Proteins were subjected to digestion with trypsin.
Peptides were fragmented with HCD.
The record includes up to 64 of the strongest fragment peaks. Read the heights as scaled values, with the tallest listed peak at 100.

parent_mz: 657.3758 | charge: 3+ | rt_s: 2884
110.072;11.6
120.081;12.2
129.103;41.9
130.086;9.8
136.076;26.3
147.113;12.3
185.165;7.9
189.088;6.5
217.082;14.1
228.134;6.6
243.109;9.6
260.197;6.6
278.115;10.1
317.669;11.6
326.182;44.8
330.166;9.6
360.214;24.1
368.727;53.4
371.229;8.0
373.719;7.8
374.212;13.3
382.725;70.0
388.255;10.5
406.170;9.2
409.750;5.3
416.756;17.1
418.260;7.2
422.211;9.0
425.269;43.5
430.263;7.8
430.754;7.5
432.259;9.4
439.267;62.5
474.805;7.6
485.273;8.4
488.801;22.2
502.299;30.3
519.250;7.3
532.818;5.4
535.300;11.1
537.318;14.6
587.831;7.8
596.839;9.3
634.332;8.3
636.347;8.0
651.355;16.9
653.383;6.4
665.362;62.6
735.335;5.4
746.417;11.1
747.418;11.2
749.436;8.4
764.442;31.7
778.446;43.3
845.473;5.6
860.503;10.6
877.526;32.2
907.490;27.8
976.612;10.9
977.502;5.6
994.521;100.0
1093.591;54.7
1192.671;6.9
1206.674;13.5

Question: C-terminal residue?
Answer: Lysine, symbol K.

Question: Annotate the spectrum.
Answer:
147.113 → y1
260.197 → y2
388.255 → y3
502.299 → y4
665.362 → y5
778.446 → y6
907.490 → y7
994.521 → y8
1093.591 → y9
1206.674 → y10
537.318 → b5
651.355 → b6
326.182 → b6++
764.442 → b7
382.725 → b7++
877.526 → b8
439.267 → b8++
488.801 → b9++
1192.671 → b11
596.839 → b11++
653.383 → b12++
129.103 → y1-H2O
130.086 → y1-NH3
371.229 → y3-NH3
485.273 → y4-NH3
977.502 → y8-NH3
634.332 → b6-NH3
317.669 → b6-NH3++
747.418 → b7-NH3
373.719 → b7-H2O++
374.212 → b7-NH3++
860.503 → b8-NH3
430.263 → b8-H2O++
430.754 → b8-NH3++
587.831 → b11-H2O++
189.088 → SE-CO internal
217.082 → SE internal
228.134 → NL internal
243.109 → NQ internal
278.115 → YN internal
330.166 → SEL internal
406.170 → YNQ internal
110.072 → H immonium
136.076 → Y immonium

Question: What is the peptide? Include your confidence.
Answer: KTLGHNLLVSELYNQLK (confidence 99%)

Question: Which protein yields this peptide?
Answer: Cullin-4A (CUL4A, Q13619), residues 708 to 724.